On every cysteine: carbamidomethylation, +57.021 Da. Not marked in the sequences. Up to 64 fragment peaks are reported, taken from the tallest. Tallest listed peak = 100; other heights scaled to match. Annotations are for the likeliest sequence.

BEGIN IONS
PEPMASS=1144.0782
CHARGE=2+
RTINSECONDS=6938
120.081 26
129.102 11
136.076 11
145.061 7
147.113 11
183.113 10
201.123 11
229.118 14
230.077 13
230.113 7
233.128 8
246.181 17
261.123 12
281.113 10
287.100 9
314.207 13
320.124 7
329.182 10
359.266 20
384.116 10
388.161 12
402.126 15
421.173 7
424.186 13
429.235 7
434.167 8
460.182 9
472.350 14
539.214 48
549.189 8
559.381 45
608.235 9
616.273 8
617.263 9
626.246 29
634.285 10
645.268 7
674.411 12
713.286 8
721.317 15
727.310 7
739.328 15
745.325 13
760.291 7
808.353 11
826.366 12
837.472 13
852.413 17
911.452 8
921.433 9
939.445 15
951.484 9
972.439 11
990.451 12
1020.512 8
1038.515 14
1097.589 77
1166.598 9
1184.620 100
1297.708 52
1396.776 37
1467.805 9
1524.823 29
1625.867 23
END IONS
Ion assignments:
| m/z | ion |
|---|---|
| 147.113 | y1 |
| 246.181 | y2 |
| 359.266 | y3 |
| 472.350 | y4 |
| 559.381 | y5 |
| 674.411 | y6 |
| 837.472 | y7 |
| 1097.589 | y9 |
| 1184.620 | y10 |
| 1297.708 | y11 |
| 1396.776 | y12 |
| 1467.805 | y13 |
| 1524.823 | y14 |
| 1625.867 | y15 |
| 229.118 | b2 |
| 990.451 | b11 |
| 129.102 | y1-H2O |
| 1166.598 | y10-H2O |
| 972.439 | b11-H2O |
| 201.123 | a2 |
| 230.077 | internal-DGG |
| 230.113 | internal-TGA |
| 233.128 | internal-PY-CO |
| 261.123 | internal-PY |
| 287.100 | internal-GGN(+0.98)G |
| 314.207 | internal-SLL |
| 320.124 | internal-N(+0.98)GF |
| 329.182 | internal-TGAV |
| 421.173 | internal-N(+0.98)GFT |
| 424.186 | internal-PYY |
| 429.235 | internal-DSLL |
| 539.214 | internal-PYYD |
| 626.246 | internal-PYYDS |
| 739.328 | internal-PYYDSL |
| 120.081 | imm(F) |
| 136.076 | imm(Y) |
Top hit: LDGGN(+0.98)GFTGAVISPYYDSLLVK (prob. 0.95)
Modifications: deamidation on N5; Formula: C105H159N23O34; Calculated monoisotopic mass: 2286.1420 Da; Bonds covered: 15 of 21; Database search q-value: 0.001; Observed mass: 2286.142 Da; Residues whose order the peaks leave open: L1-D2, G3-F7, P14-Y15

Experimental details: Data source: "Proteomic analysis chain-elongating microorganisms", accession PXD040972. Recorded for this sample: organism: Clostridium kluyveri-dominated enrichment culture; material: cell pellet; medium: mineral medium. The enzyme used for digestion was trypsin. MS2 spectra: HCD, acquired on Q Exactive.